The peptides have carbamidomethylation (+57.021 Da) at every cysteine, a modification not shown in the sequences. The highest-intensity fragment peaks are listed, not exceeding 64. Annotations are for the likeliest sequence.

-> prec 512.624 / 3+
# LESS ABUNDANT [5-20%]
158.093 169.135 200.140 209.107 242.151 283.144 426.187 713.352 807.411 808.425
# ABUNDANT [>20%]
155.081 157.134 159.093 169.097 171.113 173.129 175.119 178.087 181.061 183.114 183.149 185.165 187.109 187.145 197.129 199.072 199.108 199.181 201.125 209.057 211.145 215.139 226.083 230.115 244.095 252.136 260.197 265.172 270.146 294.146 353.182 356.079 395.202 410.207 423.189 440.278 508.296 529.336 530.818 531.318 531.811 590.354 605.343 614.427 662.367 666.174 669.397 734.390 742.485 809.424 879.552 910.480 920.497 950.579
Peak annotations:
m/z 187.145: y(3) 2+
m/z 226.083: b(2)-H2O
m/z 244.095: b(2)
m/z 260.197: y(2)
m/z 440.278: y(7) 2+
m/z 531.318: y(9)-NH3 2+
m/z 590.354: y(10) 2+
m/z 614.427: y(5)
m/z 742.485: y(6)
m/z 879.552: y(7)
m/z 950.579: y(8)
Top candidate: ENLTQAHQLQLLK
Match probability: 0.99
Other possibilities: none
Modifications: none
Monoisotopic mass: 1534.8467 Da
Share of listed intensity explained: 20%
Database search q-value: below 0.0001
Residues whose order the peaks leave open: E1-N2, T4-Q5, L9-Q10, L12-K13

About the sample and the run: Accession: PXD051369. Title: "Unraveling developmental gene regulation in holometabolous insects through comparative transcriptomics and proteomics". This sample is of Bombyx mori origin. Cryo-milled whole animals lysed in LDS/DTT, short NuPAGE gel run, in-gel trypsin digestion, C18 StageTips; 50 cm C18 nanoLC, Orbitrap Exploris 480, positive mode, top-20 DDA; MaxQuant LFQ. Recorded for this sample: material: whole animal; time: pupa, day 3 post-pupation; stage: pupa. Proteins were cut into peptides with trypsin. The instrument was Orbitrap Exploris 480, and the fragmentation method was HCD.